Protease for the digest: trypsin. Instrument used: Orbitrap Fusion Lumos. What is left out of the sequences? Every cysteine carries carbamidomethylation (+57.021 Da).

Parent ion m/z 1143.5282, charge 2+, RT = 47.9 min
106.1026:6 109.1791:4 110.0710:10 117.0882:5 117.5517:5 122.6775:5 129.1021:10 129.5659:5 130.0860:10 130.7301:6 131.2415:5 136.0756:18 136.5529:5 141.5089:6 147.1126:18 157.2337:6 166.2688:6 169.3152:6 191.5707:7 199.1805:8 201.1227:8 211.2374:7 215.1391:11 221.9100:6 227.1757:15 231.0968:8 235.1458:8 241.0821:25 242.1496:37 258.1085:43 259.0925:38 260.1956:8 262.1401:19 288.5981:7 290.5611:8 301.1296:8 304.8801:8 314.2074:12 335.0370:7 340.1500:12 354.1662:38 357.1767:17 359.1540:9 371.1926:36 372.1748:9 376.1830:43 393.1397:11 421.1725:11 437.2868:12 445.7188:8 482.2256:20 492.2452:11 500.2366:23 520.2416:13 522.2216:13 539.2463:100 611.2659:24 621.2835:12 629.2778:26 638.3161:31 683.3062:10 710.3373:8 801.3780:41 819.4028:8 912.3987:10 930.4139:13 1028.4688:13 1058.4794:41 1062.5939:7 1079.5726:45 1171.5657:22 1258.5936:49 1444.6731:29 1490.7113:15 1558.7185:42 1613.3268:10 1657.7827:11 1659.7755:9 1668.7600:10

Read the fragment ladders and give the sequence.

In neutral form, the 2+ precursor at m/z 1143.5282 has a mass of 2285.042 Da.

y series from the C-terminal end, starting value H2O + H+ (19.018):
y1 147.1126: +128.0948 = K
y2 262.1401: +115.0275 = D
y3 376.1830: +114.0429 = N
y4 539.2463: +163.0633 = Y
y5 638.3161: +99.0698 = V
y6 801.3780: +163.0619 = Y
y7 930.4139: +129.0359 = E
y? 1058.4794: +128.0655 = a gap consistent with Q, or A + G
y? 1171.5657: +113.0863 = L/I
y? 1258.5936: +87.0279 = S
y? 1444.6731: +186.0795 = W
y? 1558.7185: +114.0454 = N
y? 1657.7827: +99.0642 = V
Last y -> MH+ (whole peptide): 628.27 = an open gap

b series | from N-terminus | start H+ (1.007):
b2 259.0925: +258.0852 = a gap consistent with E + E
b3 372.1748: +113.0823 = L/I
b4 500.2366: +128.0618 = Q
b5 629.2778: +129.0412 = E
b? 1028.4688: +399.1910 = an open gap

These steps get as far as <gap 258.0852>LQEVNWSL<gap 128.0655>EYVYNDK, leaving the gaps open. L = Leu or Ile.

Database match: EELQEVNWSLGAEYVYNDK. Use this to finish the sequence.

258.0852 Da is EE, whose residues add up to 258.085.
128.0655 Da is GA, whose residues add up to 128.059.
Total: 2285.049 Da calculated, 2285.042 Da from the precursor.

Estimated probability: 99%
Peak assignments: y1-H2O = 129.1021, y1-NH3 = 130.0860, imm(Y) = 136.0756, y1 = 147.1126, SL internal = 201.1227, a2 = 231.0968, b2-H2O = 241.0821, LQ internal = 242.1496, QE internal = 258.1085, b2 = 259.0925, y2 = 262.1401, NW internal = 301.1296, b3-H2O = 354.1662, QEV internal = 357.1767, y3-NH3 = 359.1540, ELQ internal = 371.1926, b3 = 372.1748, y3 = 376.1830, YND internal = 393.1397, GAEY internal = 421.1725, b4-H2O = 482.2256, b4 = 500.2366, y4-NH3 = 522.2216, y4 = 539.2463, b5-H2O = 611.2659, y5-NH3 = 621.2835, b5 = 629.2778, y5 = 638.3161, b6-H2O = 710.3373, y6 = 801.3780, y7 = 930.4139, b8 = 1028.4688, y9 = 1058.4794, y10 = 1171.5657, y11 = 1258.5936, y12 = 1444.6731, y13 = 1558.7185, y14 = 1657.7827